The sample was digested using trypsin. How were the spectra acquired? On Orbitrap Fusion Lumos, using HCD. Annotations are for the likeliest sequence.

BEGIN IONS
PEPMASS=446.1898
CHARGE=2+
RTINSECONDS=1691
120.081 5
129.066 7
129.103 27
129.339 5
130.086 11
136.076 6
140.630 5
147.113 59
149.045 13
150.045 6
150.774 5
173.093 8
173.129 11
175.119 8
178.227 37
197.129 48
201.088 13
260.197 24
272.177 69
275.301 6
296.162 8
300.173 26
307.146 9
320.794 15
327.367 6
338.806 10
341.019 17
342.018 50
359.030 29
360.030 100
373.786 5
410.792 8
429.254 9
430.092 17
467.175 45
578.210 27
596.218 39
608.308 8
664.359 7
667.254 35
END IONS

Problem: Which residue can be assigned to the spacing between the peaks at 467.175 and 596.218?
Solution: Measured gap 129.043 versus residue mass 129.043: a match to glutamate (E).

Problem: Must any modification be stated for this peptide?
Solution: Yes. What should be reported: cyclisation to pyroglutamate on the N-terminus, carbamidomethylation on C5 and carbamidomethylation on C6.

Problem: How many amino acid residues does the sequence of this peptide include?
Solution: 7 amino acid residues.

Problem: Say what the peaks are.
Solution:
mz,ion
147.113,y1
307.146,y2
467.175,y3
596.218,y4
667.254,y5
296.162,b3
129.103,y1-H2O
130.086,y1-NH3
578.210,y4-H2O
197.129,a2

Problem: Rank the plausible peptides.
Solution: [-17.0265]-QIAEC[+57.0215]C[+57.0215]K
Certainty: firm
Next best: -

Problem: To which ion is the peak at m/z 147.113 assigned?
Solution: What appears at m/z 147.113 is y1, namely the last residue (K), charge 1+.